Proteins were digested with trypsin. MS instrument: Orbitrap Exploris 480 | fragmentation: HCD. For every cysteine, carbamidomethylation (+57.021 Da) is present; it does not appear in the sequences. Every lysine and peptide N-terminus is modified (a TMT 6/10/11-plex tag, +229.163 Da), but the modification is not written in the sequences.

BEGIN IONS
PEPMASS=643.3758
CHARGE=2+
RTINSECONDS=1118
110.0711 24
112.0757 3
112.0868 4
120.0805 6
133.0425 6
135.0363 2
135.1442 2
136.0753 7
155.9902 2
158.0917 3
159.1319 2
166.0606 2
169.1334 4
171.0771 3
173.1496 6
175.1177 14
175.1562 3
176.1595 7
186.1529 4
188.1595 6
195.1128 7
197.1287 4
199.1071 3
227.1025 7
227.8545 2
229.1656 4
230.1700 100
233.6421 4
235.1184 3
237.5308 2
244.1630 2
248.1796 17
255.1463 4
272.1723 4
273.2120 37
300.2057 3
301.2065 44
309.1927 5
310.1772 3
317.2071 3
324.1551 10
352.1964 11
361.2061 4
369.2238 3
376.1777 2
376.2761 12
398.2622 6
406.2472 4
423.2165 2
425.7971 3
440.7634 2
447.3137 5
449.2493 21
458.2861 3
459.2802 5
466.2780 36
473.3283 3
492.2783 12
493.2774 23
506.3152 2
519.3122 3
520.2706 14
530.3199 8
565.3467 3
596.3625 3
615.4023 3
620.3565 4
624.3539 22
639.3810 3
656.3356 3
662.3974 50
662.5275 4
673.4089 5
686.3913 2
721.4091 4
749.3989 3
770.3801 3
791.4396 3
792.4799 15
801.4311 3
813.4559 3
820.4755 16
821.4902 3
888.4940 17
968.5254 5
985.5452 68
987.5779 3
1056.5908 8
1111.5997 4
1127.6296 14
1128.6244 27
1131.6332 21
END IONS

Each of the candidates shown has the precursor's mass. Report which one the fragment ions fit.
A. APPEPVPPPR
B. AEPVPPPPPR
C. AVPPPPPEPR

A
Looking at matched b and y ions, we get 15 for A, 8 for B and 5 for C.

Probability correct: 0.99
Identified fragments: 112.0868 (imm(R-NH3)), 158.0917 (y1-NH3), 169.1334 (internal PV-CO), 175.1177 (y1), 195.1128 (internal PP), 197.1287 (internal PV), 199.1071 (internal PE-CO), 227.1025 (internal PE), 230.1700 (cleaved tag), 255.1463 (y2-NH3), 272.1723 (y2), 273.2120 (a1), 301.2065 (b1), 324.1551 (internal PPE), 352.1964 (y3-NH3), 369.2238 (y3), 398.2622 (b2), 449.2493 (y4-NH3), 466.2780 (y4), 493.2774 (y9++), 565.3467 (y5), 596.3625 (a4), 624.3539 (b4), 662.3974 (y6), 721.4091 (b5), 791.4396 (y7), 792.4799 (a6), 820.4755 (b6), 888.4940 (y8), 968.5254 (y9-NH3), 985.5452 (y9)